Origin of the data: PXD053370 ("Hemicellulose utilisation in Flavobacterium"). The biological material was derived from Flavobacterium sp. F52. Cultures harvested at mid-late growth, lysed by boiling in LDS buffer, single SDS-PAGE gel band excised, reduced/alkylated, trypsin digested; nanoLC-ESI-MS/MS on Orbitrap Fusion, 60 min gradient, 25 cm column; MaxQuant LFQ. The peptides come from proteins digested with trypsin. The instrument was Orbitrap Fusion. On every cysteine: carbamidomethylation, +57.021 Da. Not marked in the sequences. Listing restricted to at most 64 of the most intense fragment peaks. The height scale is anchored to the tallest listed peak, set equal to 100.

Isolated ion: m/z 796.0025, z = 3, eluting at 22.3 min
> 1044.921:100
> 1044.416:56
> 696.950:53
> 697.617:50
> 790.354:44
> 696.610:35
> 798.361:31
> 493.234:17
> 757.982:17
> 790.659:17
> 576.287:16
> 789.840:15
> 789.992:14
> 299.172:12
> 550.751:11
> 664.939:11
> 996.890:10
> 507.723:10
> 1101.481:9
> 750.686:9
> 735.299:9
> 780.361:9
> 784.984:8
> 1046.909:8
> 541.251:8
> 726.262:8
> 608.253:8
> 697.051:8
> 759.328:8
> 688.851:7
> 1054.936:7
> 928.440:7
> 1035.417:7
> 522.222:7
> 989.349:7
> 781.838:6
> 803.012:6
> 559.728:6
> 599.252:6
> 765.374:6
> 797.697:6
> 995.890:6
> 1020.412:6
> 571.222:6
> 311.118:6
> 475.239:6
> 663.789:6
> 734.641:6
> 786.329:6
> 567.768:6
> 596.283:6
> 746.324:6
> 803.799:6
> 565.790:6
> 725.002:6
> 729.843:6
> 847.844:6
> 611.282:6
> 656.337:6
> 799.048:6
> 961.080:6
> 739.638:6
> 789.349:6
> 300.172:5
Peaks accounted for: y6 at 765.374, y7 +Y at 928.440, y8(2+) +G at 493.234, y9(2+) +N[Deamidated] at 550.751, y10(2+) +D at 608.253, y12(2+) +FE at 746.324, y13(2+) +S at 789.840, y16(2+) +HCD at 995.890, y17(2+) +P at 1044.416, y17(3+) at 696.610, y19(3+) +AI at 757.982, b3 +NAI at 299.172, b18(2+) at 1054.936, y10-H2O(2+) at 599.252, y11-H2O(2+) at 663.789, y17-H2O(2+) at 1035.417, parent-H2O(3+) at 789.992, y17(3+) 13C at 696.950, y17(2+) 13C at 1044.921
Best match: NAIPHCDSFEDN[Deamidated]GYTKEEMK (secure)
Mods: deamidation on N12 | Formula: C100H148N26O38S2 | Calculated mass: 2384.9889 Da | Error: -1.4 ppm | Bonds covered: 11 of 19 | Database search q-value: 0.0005 | Neutral mass: 2384.986 Da | Order not fixed by the main ion series: A2-I3, H5-D7, F9-E10, T15-E18, M19-K20